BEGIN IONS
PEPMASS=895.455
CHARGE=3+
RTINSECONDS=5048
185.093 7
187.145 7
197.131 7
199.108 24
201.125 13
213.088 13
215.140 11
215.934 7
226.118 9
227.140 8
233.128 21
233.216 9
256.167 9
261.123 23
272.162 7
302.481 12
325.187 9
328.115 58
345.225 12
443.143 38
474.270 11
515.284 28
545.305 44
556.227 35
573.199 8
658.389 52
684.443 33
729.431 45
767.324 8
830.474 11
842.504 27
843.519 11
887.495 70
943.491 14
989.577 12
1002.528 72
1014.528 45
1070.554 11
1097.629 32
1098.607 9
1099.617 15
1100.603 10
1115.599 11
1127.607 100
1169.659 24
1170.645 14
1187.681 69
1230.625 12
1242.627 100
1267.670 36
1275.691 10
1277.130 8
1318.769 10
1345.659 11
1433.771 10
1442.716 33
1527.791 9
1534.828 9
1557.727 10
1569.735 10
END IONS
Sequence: TAADVERVTAIDPDDLDGTAIAEAVR
Confidence: 0.65
Alternative assignments: TAADVDRITAIDPDDLDGTAIAEAVR (prob. 0.30)
Interpreted peaks for the leading candidate:
345.225  y3
474.270  y4
545.305  y5
658.389  y6
729.431  y7
830.474  y8
887.495  y9
1002.528  y10
1115.599  y11
1230.625  y12
1345.659  y13
1442.716  y14
1557.727  y15
943.491  b9
1014.528  b10
1127.607  b11
1242.627  b12
1569.735  b15
226.118  b3-H2O
1099.617  a11
185.093  int(DP-CO)
201.125  int(VT)
213.088  int(DP)
256.167  int(AIA)
272.162  int(VTA)
328.115  int(DPD)
443.143  int(DPDD)
556.227  int(PDDLD)

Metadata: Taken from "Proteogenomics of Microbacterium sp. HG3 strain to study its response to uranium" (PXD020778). The biological material was derived from Microbacterium sp. Proteins were separated by SDS-PAGE, gel bands were excised and digested with trypsin, and peptides were analysed by nanoLC-MS/MS with a 180-min gradient on a Q Exactive HF. Experimental condition: strain: HG3. Proteins were subjected to digestion with trypsin. Source instrument: Q Exactive HF.